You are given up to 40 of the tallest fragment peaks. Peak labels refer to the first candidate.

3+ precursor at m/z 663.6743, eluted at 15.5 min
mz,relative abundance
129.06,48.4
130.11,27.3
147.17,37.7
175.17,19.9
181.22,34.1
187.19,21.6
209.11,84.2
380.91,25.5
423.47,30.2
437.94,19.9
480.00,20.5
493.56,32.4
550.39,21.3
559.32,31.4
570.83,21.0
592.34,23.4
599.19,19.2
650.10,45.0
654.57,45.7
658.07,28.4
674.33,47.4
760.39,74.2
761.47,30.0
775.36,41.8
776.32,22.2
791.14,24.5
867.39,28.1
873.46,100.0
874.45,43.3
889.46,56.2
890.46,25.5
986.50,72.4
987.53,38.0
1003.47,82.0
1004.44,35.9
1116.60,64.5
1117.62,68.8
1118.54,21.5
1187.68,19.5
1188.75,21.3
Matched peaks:
- 147.17: y1
- 559.32: y5
- 674.33: y6
- 775.36: y7
- 889.46: y8
- 1003.47: y9
- 1116.60: y10
- 867.39: y16^2
- 760.39: b7
- 380.91: b7^2
- 873.46: b8
- 986.50: b9
- 129.06: y1-H2O or b2^2
- 761.47: b7 iso1
- 776.32: y7 iso1
- 874.45: b8 iso1
- 890.46: y8 iso1
- 987.53: b9 iso1
- 1004.44: y9 iso1
Best candidate: KKGGEMEILNNTDNQGIK
How sure: 99%
Runners-up: n/a
Mods: none | Formula: C82H141N25O30S | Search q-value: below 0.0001 | From protein: Ras GTPase-activating-like protein IQGAP2 (IQGAP2, Q13576) | Position in protein: 855-872 | Organism: Homo sapiens | Neutral mass: 1988.001 Da | Order not fixed by the main ion series: G3-E7, N14-I17

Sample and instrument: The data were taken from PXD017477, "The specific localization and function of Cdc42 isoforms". The sample was sourced from Homo sapiens. The sample: strain: HEK; material: cell lysate; extract: GFP-Trap immunoprecipitation, on-bead trypsin/LysC digest; time: 2 days after transfection. Digestion of the proteins employed trypsin. Mass spectrometer Orbitrap Fusion, fragmentation HCD. MS2 resolution: low (0.5 m/z tolerance).